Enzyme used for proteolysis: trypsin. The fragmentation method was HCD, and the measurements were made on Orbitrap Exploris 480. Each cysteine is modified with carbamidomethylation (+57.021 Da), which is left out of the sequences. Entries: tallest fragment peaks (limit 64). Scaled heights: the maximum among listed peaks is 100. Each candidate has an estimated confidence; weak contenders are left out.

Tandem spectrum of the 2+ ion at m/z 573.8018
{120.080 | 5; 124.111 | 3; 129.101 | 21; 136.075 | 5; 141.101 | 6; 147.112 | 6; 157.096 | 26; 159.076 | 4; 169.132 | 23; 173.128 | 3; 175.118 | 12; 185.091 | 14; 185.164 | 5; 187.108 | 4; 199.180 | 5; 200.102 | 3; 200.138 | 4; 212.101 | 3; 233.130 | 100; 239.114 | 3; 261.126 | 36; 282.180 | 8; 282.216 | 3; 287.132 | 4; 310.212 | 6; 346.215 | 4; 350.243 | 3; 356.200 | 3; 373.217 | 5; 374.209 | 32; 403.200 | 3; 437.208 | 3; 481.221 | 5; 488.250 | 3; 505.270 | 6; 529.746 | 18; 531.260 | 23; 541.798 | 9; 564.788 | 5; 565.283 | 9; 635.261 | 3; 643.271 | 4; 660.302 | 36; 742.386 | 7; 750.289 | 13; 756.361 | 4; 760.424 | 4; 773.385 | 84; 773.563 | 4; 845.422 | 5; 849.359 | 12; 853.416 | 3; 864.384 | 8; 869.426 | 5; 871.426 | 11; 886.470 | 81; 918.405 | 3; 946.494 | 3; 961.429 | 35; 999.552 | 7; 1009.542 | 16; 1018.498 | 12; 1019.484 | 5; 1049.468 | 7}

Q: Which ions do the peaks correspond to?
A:
175.12,y_1 +R
403.20,y_3 +NN
531.26,y_4 +Q
660.30,y_5 +E
773.39,y_6 +L
886.47,y_7 +I
999.55,y_8 +I
261.13,b_2 +M[Oxidation]I
374.21,b_3 +I
643.27,y_5-NH3
756.36,y_6-NH3
310.21,b_3-CH4SO
356.20,b_3-H2O
233.13,a_2
346.22,a_3
541.80,p-CH4SO^2
564.79,p-H2O^2
565.28,p-NH3^2

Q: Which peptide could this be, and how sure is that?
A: M[Oxidation]IILEQNNR
Confidence: near certain, 99%